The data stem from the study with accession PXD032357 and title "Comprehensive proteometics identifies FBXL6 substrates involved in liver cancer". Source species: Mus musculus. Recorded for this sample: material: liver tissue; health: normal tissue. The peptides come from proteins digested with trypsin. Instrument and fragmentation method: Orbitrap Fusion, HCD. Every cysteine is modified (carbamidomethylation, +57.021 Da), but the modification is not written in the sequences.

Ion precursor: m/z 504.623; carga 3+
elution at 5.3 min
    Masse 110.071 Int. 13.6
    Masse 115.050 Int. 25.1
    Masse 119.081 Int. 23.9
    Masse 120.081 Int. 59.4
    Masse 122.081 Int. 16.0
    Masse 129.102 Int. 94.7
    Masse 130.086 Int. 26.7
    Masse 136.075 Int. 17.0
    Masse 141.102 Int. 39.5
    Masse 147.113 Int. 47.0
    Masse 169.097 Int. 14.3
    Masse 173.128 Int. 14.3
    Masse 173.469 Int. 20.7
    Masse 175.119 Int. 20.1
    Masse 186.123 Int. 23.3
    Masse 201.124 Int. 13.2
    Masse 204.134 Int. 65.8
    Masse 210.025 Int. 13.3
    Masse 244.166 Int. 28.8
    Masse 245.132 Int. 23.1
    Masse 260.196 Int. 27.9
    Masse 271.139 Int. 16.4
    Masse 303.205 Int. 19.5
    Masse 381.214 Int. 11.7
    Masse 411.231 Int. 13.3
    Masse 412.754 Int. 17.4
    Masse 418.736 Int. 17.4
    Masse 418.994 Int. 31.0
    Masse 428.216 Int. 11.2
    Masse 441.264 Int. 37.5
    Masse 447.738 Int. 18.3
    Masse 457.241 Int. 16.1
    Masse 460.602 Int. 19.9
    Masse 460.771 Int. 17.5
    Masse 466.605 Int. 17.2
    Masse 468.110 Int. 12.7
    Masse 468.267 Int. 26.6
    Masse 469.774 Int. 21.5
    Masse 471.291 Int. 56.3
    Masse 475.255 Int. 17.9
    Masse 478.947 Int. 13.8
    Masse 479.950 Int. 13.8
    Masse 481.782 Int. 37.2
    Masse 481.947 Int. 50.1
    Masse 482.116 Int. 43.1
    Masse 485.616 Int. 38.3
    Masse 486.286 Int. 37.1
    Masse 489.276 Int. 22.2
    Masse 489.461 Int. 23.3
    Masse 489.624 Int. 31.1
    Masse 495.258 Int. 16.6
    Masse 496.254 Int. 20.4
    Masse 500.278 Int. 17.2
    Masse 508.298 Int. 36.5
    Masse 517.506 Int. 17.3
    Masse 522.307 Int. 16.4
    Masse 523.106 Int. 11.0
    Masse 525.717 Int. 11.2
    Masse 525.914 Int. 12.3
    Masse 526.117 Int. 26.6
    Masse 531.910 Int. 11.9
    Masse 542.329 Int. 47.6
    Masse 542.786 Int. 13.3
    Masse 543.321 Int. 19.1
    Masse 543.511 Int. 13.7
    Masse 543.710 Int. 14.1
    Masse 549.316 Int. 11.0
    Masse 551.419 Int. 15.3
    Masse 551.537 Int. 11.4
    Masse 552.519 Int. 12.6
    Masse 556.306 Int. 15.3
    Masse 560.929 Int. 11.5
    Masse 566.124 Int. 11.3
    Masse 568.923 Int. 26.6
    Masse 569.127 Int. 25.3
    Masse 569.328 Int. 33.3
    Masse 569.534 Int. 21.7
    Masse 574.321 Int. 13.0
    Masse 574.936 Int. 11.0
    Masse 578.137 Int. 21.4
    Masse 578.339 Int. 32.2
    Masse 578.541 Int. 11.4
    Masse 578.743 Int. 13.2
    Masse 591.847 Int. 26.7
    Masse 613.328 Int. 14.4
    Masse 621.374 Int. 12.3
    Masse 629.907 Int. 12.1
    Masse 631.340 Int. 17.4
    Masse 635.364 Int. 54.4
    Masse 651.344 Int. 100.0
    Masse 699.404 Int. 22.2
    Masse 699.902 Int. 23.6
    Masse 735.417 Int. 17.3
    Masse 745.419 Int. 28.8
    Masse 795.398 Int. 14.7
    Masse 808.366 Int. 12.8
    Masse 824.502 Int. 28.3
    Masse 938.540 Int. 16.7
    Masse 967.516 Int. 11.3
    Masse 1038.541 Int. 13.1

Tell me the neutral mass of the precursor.
Taking the proton mass 1.00728 off the m/z and then multiplying by 3 gives 1510.847 Da.

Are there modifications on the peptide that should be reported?
Yes, as follows: a diglycine remnant of ubiquitin on K9.

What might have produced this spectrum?
KSSATVGPK[+114.0429]APAVGK - very strong, 99%

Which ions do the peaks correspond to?
129.102 y(1)-H2O, 130.086 y(1)-NH3, 147.113 y(1), 186.123 y(2)-H2O, 204.134 y(2), 303.205 y(3), 441.264 y(8)(2+), 457.241 b(5)-H2O, 469.774 y(9)(2+), 471.291 y(5), 475.255 b(5), 542.329 y(6), 556.306 b(6)-H2O, 574.321 b(6), 613.328 b(7)-H2O, 631.340 b(7), 938.540 y(9)

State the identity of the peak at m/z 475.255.
At m/z 475.255 the ion is b(5), which denotes the first 5 residues (KSSAT), charge 1+.

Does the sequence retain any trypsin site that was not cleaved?
No cut occurred after K1, so the count is 1.

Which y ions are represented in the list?
y1, y2, y3, y5, y6, y8 and y9.